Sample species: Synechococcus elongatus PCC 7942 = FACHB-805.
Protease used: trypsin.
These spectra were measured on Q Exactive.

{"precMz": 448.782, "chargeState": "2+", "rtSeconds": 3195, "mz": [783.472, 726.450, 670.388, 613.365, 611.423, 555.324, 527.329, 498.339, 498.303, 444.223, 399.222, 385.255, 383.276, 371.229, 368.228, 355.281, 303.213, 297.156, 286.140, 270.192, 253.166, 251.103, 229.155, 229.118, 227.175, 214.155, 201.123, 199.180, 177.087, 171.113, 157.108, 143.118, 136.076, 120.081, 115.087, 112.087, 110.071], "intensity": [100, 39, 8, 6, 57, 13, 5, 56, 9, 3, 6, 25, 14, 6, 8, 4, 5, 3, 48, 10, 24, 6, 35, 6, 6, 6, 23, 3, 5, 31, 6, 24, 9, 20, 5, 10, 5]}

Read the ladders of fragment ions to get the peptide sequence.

For precursor m/z 448.782 and charge 2+: neutral mass 895.549 Da.

y series, read from the C-terminus, beginning at water plus a proton (19.018):
y2 229.155: +210.137 = possibly L/I + P (order not shown)
y3 385.255: +156.100 = R
y4 498.339: +113.084 = L/I
y5 611.423: +113.084 = L/I
y6 726.450: +115.027 = D
y7 783.472: +57.022 = G
Interval from the last y ion to the full peptide (MH+): 113.08 = L/I

b ladder (N-terminus first), start = proton (1.007):
b2 171.113: +170.106 = possibly A + V, or G + L/I (order not shown)
b3 286.140: +115.027 = D
b4 399.222: +113.082 = L/I

These steps get as far as LGDLLR<gap 210.137>, leaving the gaps open. Read L as L or I.

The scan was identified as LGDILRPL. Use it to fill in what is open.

Gap 210.137 -> PL (210.137)
Its calculated mass is 895.549 Da, and the precursor gives 895.549.

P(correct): 99%
Ions assigned: 112.087: imm. R-NH3; 143.118: a2; 171.113: b2; 199.180: internal IL-CO; 201.123: internal DI-CO; 227.175: internal IL; 229.118: internal DI; 229.155: y2; 270.192: internal LR; 286.140: b3; 368.228: y3-NH3; 371.229: a4; 383.276: internal ILR; 385.255: y3; 399.222: b4; 498.303: internal DILR; 498.339: y4; 611.423: y5; 726.450: y6; 783.472: y7